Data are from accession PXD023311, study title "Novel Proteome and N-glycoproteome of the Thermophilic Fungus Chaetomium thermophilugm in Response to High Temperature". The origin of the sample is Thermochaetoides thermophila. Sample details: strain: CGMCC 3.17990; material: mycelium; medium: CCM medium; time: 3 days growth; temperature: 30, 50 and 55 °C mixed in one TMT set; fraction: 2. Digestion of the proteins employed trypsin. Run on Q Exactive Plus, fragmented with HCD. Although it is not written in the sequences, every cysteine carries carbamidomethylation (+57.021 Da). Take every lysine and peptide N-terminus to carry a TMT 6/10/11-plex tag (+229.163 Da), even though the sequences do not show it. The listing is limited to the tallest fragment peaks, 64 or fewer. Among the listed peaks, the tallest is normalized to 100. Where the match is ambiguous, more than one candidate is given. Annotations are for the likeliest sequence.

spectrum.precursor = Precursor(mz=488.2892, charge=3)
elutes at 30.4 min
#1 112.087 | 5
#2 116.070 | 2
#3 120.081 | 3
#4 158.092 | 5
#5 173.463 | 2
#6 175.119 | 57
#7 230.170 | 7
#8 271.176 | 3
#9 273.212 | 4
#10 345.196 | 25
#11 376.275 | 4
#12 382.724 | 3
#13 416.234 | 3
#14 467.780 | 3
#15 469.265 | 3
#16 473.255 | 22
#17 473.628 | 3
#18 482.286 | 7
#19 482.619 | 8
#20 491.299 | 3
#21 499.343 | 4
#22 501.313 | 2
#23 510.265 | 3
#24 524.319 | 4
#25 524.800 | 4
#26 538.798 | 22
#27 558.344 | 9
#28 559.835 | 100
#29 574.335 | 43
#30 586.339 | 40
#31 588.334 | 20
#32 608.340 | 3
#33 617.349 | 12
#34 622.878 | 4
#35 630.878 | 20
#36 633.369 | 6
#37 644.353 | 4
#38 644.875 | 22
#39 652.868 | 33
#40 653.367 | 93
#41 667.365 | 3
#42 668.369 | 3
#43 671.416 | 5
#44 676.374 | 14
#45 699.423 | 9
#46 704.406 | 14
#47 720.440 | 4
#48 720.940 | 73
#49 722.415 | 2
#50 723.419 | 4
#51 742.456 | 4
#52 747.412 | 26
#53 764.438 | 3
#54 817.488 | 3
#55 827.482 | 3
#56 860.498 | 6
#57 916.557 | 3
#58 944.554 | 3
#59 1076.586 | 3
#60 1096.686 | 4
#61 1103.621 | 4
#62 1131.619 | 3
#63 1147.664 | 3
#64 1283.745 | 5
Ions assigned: nothing assigned
Ranked matches: unidentified